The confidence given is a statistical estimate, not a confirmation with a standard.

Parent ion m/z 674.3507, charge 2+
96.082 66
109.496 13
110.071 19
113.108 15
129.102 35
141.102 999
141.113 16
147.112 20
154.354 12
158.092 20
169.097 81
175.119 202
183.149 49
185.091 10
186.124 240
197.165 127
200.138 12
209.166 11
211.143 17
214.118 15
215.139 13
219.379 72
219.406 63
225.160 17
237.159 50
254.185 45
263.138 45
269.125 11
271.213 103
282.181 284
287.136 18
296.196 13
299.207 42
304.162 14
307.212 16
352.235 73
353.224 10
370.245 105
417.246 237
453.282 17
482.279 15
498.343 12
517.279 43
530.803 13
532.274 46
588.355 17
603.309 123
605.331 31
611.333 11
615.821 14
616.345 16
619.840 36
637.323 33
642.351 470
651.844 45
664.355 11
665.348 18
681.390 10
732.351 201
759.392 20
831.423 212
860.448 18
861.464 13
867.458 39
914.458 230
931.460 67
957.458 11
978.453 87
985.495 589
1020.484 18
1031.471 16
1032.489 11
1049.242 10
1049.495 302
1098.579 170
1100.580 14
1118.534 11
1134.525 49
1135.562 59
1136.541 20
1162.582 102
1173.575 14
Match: K(cam)LAM(ox)VEADLER (likely, 75%) or (cam)-KLAM(ox)VEADLER (unlikely, 15%)
The fragments leave the site open.
Precursor neutral mass: 1346.687 Da
Explained peaks (first sequence):
- 158.092: y1-NH3
- 175.119: y1
- 271.213: a2
- 282.181: b2-NH3
- 287.136: y2-NH3
- 299.207: b2
- 304.162: y2
- 352.235: b3-H2O
- 353.224: b3-NH3
- 370.245: b3
- 417.246: y3
- 453.282: b4-CH4SO
- 517.279: b4
- 532.274: y4
- 588.355: a5
- 603.309: y5
- 616.345: b5
- 642.351: parent-CH4SO++
- 665.348: parent-H2O++
- 681.390: b6-CH4SO
- 732.351: y6
- 831.423: y7
- 867.458: b8-CH4SO
- 914.458: y8-CH4SO
- 931.460: b8
- 978.453: y8
- 985.495: y9-CH4SO
- 1031.471: y9-H2O
- 1049.495: y9
- 1098.579: y10-CH4SO
- 1162.582: y10
- 1173.575: b10

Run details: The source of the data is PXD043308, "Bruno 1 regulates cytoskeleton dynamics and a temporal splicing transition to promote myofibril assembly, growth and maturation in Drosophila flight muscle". In terms of species, the sample is from Drosophila melanogaster. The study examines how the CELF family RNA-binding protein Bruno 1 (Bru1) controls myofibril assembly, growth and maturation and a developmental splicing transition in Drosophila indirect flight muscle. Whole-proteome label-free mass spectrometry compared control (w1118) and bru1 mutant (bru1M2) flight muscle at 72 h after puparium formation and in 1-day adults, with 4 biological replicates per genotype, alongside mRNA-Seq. Dissected flight muscle (30 flies per sample) processed with iST kit (trypsin); peptides separated on 25 cm C18 nanoLC column, 100 min gradient; Q Exactive HF, data-dependent top-10 acquisition, label-free. Recorded for this sample: material: flight muscle. Enzymatic digestion was performed using trypsin. How were the spectra acquired? On Q Exactive HF, using HCD.